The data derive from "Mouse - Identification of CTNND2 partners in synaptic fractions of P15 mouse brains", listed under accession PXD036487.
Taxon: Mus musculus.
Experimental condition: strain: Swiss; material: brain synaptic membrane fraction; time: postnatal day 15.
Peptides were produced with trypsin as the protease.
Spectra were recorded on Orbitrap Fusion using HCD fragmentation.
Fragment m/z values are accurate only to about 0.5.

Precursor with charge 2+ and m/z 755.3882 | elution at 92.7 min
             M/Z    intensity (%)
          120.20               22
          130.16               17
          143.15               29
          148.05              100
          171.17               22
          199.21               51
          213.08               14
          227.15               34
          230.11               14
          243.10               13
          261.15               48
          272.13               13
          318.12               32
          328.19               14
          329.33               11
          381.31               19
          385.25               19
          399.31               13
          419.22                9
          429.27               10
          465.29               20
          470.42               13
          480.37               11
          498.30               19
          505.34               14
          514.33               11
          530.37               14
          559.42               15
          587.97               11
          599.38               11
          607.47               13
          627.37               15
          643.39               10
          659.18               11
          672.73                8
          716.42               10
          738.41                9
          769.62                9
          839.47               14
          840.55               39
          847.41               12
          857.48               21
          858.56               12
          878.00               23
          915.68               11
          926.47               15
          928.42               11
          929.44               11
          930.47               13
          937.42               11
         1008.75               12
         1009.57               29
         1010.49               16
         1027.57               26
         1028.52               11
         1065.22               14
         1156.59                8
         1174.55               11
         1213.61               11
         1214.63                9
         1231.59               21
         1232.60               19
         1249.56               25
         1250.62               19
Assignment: LLTAVEETSTFGLE, confident
Chemical formula: C67H108N14O25
Error: +0.6 ppm
Intensity explained: 55%
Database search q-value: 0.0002
Neutral mass: 1508.762 Da
Fragment assignments: 148.05: y1+, 261.15: y2+, 318.12: y3+, 465.29: y4+, 227.15: b2+, 328.19: b3+, 399.31: b4+, 498.30: b5+, 627.37: b6+, 857.48: b8+, 1249.56: b12+, 243.10: y2-H2O+, 381.31: b4-H2O+, 480.37: b5-H2O+, 738.41: b7-H2O+, 839.47: b8-H2O+, 926.47: b9-H2O+, 1027.57: b10-H2O+, 1174.55: b11-H2O+, 1231.59: b12-H2O+, 199.21: a2+, 470.42: a5+, 599.38: a6+, 120.20: imm. F, 858.56: b8+ isotope, 1028.52: b10-H2O+ isotope, 1232.60: b12-H2O+ isotope, 1250.62: b12+ isotope